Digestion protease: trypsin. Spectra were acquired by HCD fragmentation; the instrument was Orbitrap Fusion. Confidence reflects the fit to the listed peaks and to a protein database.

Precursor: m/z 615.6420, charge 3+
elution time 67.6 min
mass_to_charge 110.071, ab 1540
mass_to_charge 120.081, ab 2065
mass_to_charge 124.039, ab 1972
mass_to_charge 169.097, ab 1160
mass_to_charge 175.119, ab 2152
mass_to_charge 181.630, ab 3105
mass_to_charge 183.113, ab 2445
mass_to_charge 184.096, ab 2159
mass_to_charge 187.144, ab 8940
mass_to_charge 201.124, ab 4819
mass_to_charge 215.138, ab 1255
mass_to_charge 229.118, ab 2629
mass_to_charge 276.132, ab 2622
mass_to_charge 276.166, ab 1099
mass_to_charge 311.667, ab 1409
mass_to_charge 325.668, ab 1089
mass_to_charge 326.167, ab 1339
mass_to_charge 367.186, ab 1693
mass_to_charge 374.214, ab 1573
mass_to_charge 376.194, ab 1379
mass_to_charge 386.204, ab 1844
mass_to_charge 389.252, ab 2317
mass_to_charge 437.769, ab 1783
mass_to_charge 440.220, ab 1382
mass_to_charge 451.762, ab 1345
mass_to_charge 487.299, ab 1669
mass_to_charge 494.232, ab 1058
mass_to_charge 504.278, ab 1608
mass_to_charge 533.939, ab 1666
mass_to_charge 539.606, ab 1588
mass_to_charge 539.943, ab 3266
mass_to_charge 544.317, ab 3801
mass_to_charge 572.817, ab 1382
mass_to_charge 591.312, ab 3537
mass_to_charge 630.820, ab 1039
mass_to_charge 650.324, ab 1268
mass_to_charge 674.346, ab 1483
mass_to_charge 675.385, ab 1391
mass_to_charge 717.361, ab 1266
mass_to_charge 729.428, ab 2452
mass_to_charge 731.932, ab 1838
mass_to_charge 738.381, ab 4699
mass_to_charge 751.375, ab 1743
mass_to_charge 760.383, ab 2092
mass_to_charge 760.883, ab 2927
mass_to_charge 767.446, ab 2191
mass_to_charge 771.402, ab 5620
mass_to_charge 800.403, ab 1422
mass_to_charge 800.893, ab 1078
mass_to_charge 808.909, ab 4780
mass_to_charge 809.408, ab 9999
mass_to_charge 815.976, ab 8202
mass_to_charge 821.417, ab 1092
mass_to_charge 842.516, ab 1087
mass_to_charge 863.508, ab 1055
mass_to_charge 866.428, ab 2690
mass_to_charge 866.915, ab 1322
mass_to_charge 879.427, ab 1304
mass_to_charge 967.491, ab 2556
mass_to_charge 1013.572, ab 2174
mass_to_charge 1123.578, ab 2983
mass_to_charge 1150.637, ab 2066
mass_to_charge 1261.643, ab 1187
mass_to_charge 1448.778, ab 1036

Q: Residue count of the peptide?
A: Number of residues: 17.

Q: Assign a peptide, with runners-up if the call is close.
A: LDPSATHGVTQFSDLTR
Chance of being right: 99%
Alternative assignments: -

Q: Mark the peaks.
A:
mz,ion
201.124,a2
808.909,y15^2+
738.381,y6
591.312,y5
1123.578,y10
760.883,y14^2+ 13C
866.428,y7
229.118,b2
967.491,y8
389.252,y3
175.119,y1
760.383,y14^2+
120.081,imm. F
386.204,internal GVTQ
751.375,y14-18^2+
504.278,y4
539.606,y15^3+
110.071,imm. H
800.403,y15-17^2+
326.167,b3
276.166,y2
630.820,y11^2+